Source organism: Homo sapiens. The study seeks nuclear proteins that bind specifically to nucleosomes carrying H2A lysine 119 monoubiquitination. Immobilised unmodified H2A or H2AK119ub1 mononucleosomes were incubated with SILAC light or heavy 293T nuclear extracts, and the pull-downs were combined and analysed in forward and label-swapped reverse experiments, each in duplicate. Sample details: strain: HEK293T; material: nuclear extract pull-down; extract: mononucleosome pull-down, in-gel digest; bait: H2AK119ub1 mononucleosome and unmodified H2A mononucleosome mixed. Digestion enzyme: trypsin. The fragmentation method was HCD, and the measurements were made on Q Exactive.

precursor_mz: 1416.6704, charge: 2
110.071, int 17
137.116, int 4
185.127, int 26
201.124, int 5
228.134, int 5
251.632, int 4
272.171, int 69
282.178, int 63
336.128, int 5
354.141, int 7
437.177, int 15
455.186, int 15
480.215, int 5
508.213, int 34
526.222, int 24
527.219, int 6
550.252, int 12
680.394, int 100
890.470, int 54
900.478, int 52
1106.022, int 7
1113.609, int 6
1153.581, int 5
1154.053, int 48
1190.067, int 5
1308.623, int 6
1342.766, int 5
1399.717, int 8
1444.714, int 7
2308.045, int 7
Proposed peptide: SEHTAPPPEEPTDK(+8)SPEAEDPLGVER(+10)
Assignment confidence: probable
PTMs: a heavy SILAC label on K14 and a heavy SILAC label on R26 | Molecular formula: C107[13C]12H184N26[15N]6O47 | Error: +1.6 ppm | Bond coverage: 6 of 25 | Species: Homo sapiens | Observed mass: 2831.326 Da | Stretches of unproven order: S1-H3, P6-K14, S15-D20, P21-E25
Matched peaks: 110.071 imm(H), 185.127 y1, 336.128 b3-H2O, 354.141 b3, 437.177 b4-H2O, 455.186 b4, 508.213 b5-H2O, 526.222 b5, 550.252 int(PPPEE), 680.394 y6, 1154.053 y21 2+, 1308.623 y12